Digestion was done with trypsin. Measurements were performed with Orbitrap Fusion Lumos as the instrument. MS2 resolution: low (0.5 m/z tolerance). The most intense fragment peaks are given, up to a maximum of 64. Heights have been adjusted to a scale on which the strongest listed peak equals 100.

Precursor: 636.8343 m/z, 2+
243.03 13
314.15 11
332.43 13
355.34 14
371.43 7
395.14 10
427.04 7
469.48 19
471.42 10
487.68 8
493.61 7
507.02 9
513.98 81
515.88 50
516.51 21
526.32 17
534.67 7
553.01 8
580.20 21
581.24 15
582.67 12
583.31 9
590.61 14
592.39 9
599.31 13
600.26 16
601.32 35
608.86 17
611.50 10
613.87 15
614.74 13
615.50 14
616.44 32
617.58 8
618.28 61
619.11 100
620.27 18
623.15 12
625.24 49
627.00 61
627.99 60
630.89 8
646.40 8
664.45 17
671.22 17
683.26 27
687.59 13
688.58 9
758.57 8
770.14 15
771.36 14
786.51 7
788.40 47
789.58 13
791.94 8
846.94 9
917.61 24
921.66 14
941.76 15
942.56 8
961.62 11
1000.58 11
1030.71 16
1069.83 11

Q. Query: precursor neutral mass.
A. That works out to 1271.654 Da: (m/z − 1.00728) × 2.

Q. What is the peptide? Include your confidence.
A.
1) LELETAFHQGK (firm)

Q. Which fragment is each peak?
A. {"332.43": "y3", "469.48": "y4", "515.88": "y9^2+", "616.44": "y5", "617.58": "y5 M+1", "687.59": "y6", "786.51": "b7-H2O", "788.40": "y7", "789.58": "y7 M+1", "917.61": "y8", "941.76": "b8", "942.56": "b8 M+1", "1030.71": "y9"}

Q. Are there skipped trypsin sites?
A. No missed cleavages.